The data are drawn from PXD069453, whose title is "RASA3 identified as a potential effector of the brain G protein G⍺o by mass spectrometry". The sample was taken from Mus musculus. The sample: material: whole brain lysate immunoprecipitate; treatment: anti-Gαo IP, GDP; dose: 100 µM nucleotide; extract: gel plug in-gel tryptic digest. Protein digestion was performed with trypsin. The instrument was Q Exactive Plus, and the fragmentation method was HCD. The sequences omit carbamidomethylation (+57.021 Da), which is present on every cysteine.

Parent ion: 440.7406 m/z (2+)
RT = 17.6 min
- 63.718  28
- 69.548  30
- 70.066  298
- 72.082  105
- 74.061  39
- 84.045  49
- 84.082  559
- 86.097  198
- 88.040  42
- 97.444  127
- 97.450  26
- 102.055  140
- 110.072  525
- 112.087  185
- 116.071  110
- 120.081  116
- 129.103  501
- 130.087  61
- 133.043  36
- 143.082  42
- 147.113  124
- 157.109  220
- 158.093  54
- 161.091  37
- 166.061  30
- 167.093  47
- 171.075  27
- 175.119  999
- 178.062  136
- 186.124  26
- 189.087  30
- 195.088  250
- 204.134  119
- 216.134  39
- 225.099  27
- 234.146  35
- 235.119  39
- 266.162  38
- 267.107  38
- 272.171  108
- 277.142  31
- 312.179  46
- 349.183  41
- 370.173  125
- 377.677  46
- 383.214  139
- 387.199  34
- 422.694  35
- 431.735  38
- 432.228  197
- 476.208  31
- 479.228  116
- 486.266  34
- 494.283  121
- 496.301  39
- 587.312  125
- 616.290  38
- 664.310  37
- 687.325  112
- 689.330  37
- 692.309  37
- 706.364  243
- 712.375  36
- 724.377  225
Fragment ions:
y1 +R	175.119
y3 +PD	387.199
y4 +V	486.266
y5 +T	587.312
y6 +H	724.377
b4	494.283
b6 +PD	706.364
y1-H2O	157.109
y1-NH3	158.093
y3-NH3	370.173
b2-NH3	277.142
b6-NH3	689.330
prec-H2O^2	431.735
prec-NH3^2	432.228
imm. P	70.066
imm. V	72.082
imm. T	74.061
imm. D	88.040
imm. H	110.072
imm. R-NH3	112.087
Top hit: RHTVPDR (near certain, 99%)
Modifications: none | Precursor error: -1.0 ppm | Cleavages seen: 5 of 6 | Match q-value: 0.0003 | Source protein: RAS protein activator like 2 (Rasal2, E9PW37)